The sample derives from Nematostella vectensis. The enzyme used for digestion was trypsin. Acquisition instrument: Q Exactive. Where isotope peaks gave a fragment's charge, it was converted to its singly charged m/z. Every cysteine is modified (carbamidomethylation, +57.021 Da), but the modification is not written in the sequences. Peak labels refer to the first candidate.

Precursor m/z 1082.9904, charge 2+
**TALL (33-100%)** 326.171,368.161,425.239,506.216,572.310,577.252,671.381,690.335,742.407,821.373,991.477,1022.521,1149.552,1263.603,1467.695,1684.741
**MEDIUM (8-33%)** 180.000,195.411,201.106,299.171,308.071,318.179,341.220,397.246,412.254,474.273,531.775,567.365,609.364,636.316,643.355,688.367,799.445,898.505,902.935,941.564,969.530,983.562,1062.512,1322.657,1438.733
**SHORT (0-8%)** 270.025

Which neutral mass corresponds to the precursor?
Subtract 1.00728 from the m/z and multiply the result by 2: 2163.966 Da.

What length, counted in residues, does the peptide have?
The peptide has 21 residues.

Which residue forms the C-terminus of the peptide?
That is arginine (R).

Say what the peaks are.
y5+ = 506.22, y6+ = 577.25, y7+ = 690.34, y8+ = 821.37, y10+ = 991.48, y11+ = 1062.51, y12+ = 1149.55, y13+ = 1263.60, y15+ = 1467.70, y17+ = 1684.74, b3+ = 368.16, internal LAGG = 299.17

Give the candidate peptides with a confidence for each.
1) GFYLGCGFNSAGIMLAGGCGR | 99%

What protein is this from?
Sarcosine dehydrogenase, mitochondrial (NEMVEDRAFT_v1g174872, A7SVT6), residues 397 to 417.

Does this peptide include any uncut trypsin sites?
None were missed.

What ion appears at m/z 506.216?
The peak at m/z 506.216 is y5+: the last 5 residues (GGCGR), charge 1+.

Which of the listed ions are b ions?
b3.